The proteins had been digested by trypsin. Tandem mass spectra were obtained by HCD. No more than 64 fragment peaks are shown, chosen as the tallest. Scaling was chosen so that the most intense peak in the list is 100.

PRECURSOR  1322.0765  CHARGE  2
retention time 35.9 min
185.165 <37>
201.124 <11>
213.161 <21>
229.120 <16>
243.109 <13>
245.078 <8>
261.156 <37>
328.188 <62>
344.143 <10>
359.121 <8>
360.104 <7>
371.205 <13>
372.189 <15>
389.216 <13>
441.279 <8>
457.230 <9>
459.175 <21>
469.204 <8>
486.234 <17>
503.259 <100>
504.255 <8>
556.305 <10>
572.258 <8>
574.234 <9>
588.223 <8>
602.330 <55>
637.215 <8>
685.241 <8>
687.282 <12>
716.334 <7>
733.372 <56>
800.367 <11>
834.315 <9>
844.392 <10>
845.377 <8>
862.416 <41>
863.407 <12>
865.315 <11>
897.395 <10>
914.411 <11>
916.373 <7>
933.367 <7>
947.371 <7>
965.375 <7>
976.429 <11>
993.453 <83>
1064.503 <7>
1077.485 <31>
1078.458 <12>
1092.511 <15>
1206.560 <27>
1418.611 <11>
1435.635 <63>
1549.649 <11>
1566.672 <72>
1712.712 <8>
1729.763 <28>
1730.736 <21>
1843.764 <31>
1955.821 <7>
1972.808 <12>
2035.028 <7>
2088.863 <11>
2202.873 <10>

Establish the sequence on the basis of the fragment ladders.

The uncharged mass of the precursor at m/z 1322.0765 (2+) is 2642.138 Da.

Here is the y series, read from the C-terminus and starting from water plus a proton (19.018):
y2 261.156: +242.138 = a mass that would fit E + L/I, or K + N
y3 389.216: +128.060 = Q
y4 503.259: +114.043 = N
y5 602.330: +99.071 = V
y6 733.372: +131.042 = M
y7 862.416: +129.044 = E
y8 993.453: +131.037 = M
y9 1092.511: +99.058 = V
y10 1206.560: +114.049 = N
y12 1435.635: +229.075 = a mass that would fit D + N
y13 1566.672: +131.037 = M
y15 1843.764: +277.092 = a mass that would fit N + Y
y16 1972.808: +129.044 = E
y18 2202.873: +230.065 = possibly D + D
From the last y ion to the intact peptide (MH+): 440.27 = residues not identified by this step

b fragments, read from the N-terminus, starting with one proton (1.007):
b2 213.161: +212.154 = a mass that would fit L/I + V
b3 328.188: +115.027 = D
b4 441.279: +113.091 = L/I
b5 556.305: +115.026 = D
b7 800.367: +244.062 = a mass that would fit D + E
b8 914.411: +114.044 = N
b9 1077.485: +163.074 = Y

From b 556.305, y 1972.808 and the neutral mass: 115.04 = D

Putting the steps together: <212.154>DLDDENYM<229.075>NVMEMVNQ<242.138>. This is not a full sequence. Read L as L or I.

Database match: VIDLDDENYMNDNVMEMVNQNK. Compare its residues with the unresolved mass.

VI accounts for the 212.154 gap (calc. 212.152).
ND accounts for the 229.075 gap (calc. 229.070).
NK accounts for the 242.138 gap (calc. 242.138).
The whole peptide comes to 2642.130 Da, against 2642.138 measured.

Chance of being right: 99%
Assignments:
a2	185.165
internal ID-CO	201.124
b2	213.161
internal ID	229.120
internal NQ	243.109
internal DE	245.078
y2	261.156
b3	328.188
internal DLD	344.143
internal DEN	359.121
internal DDE	360.104
y3-H2O	371.205
y3-NH3	372.189
y3	389.216
b4	441.279
internal IDLD	457.230
internal DLDD	459.175
y4-NH3	486.234
y4	503.259
b5	556.305
y5	602.330
y6-NH3	716.334
y6	733.372
b7	800.367
y7-H2O	844.392
y7-NH3	845.377
y7	862.416
b8-NH3	897.395
b8	914.411
y8-NH3	976.429
y8	993.453
b9	1077.485
y9	1092.511
y10	1206.560
y12-NH3	1418.611
y12	1435.635
y13-NH3	1549.649
y13	1566.672
y14-NH3	1712.712
y14	1729.763
y15	1843.764
y16-NH3	1955.821
y16	1972.808
y18	2202.873